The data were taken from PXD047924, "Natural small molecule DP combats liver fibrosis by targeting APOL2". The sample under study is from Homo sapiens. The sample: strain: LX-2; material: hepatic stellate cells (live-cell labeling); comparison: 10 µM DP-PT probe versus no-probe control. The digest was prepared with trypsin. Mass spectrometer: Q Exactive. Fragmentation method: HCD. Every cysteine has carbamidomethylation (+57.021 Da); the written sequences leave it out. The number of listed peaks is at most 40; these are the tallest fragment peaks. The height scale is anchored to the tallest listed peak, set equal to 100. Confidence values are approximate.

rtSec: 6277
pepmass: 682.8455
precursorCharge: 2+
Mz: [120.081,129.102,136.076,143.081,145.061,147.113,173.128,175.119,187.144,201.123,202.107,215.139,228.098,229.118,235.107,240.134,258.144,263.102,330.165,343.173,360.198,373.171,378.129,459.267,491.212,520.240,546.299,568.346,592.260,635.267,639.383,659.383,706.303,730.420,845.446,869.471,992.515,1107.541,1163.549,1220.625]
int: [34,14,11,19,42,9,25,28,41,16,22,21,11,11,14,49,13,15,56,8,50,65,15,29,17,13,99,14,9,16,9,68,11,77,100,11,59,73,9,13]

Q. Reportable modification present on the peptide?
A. Yes; carbamylation on the N-terminus.

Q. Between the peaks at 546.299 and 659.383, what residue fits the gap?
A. Spacing 113.084 -> leucine or isoleucine (L/I), residue mass 113.084.

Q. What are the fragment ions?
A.
175.12: y1
360.20: y3
459.27: y4
546.30: y5
659.38: y6
730.42: y7
845.45: y8
992.52: y9
1107.54: y10
1220.63: y11
145.06: b1
258.14: b2
373.17: b3
520.24: b4
635.27: b5
706.30: b6
343.17: y3-NH3
240.13: b2-H2O
173.13: internal LS-CO
201.12: internal LS
229.12: internal LD
235.11: internal DF-CO
263.10: internal DF
378.13: internal DFD
491.21: internal LDFD
120.08: immonium F

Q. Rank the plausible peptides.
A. (+43.01)-TLDFDALSVGQR, 90%

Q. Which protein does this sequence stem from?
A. Isoform LCRMP-4 of Dihydropyrimidinase-related protein 3 (DPYSL3, Q14195-2), residues 49 to 60.

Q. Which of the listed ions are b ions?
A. b1, b2, b3, b4, b5 and b6.

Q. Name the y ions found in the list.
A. y1, y3, y4, y5, y6, y7, y8, y9, y10 and y11.